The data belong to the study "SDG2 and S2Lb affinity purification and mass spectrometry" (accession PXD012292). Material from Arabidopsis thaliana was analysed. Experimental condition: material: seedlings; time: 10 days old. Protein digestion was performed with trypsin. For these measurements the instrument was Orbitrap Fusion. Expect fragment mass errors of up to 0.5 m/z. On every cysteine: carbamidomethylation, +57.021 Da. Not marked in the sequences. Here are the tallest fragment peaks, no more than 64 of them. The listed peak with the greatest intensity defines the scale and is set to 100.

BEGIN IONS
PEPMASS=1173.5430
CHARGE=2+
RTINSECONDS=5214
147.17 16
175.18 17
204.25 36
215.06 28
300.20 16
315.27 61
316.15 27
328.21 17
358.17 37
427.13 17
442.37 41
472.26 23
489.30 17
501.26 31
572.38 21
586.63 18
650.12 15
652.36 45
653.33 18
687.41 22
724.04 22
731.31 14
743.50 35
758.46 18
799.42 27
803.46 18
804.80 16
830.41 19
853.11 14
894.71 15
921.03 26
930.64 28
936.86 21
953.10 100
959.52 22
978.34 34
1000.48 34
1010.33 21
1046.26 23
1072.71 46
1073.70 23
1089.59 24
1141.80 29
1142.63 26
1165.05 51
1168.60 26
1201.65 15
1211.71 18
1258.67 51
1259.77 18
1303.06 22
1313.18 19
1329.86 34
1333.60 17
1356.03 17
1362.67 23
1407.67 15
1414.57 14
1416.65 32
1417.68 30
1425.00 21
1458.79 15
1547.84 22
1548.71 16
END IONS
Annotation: y1 147.17, b2 215.06, a3 300.20, y3 315.27, b3 328.21, b4 442.37, y5 501.26, y6 572.38, b6 652.36, b6 isotope 653.33, y8 743.50, b7 799.42, y9 830.41, b8 930.64, y19 2+ 953.10, y10 959.52, b9-NH3 1000.48, y20 2+ 1010.33, y11 1072.71, y11 isotope 1073.70, y12 1201.65, y13 1258.67, y13 isotope 1259.77, y14 1329.86, y15 1416.65, y15 isotope 1417.68, y16 1547.84, y16 isotope 1548.71
Sequence: (+26)-MGINPIM(ox)MSAGELESGNAGEPAK (moderate)
Neutral mass: 2345.071 Da